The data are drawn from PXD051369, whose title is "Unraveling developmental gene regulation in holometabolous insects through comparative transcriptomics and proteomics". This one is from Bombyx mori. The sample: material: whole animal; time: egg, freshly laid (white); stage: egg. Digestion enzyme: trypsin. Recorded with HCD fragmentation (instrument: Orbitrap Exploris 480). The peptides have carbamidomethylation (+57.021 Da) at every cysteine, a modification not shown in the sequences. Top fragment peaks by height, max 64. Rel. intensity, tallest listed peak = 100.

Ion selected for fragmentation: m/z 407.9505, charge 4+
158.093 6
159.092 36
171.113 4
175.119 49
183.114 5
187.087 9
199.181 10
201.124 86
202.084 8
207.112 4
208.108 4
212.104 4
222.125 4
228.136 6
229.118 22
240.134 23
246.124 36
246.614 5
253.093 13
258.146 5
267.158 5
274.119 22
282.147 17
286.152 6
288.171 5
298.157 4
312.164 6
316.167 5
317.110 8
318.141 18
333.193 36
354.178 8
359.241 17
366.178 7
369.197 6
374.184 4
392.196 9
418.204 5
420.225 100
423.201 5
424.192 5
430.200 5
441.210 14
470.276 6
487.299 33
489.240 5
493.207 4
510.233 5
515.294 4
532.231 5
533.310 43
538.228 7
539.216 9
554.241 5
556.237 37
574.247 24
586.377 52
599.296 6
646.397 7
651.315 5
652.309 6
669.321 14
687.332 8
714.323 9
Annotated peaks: y1 +R 175.119, y4 +YNF 599.296, y5 +D 714.323, b2 +ID 229.118, b3 +H 366.178, b4++ +L 240.134, y1-NH3 158.093, a2 201.124
Proposed sequence: IDHLIEGHDYNFR
How sure: 98%
Modifications: none | Molecular formula: C73H105N21O22 | Monoisotopic mass: 1627.7743 Da | Backbone bonds with an ion: 6 of 12 | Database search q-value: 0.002 | Measured neutral mass: 1627.773 Da | Stretches of unproven order: I1-D2, I5-H8, Y10-F12
Looks chimeric with: EKNSDLISWK (3+, m/z 407.22): b2 258.146, y2 333.193, y3 420.225, y4 533.310, b5 574.247, y5 646.397, b6 687.332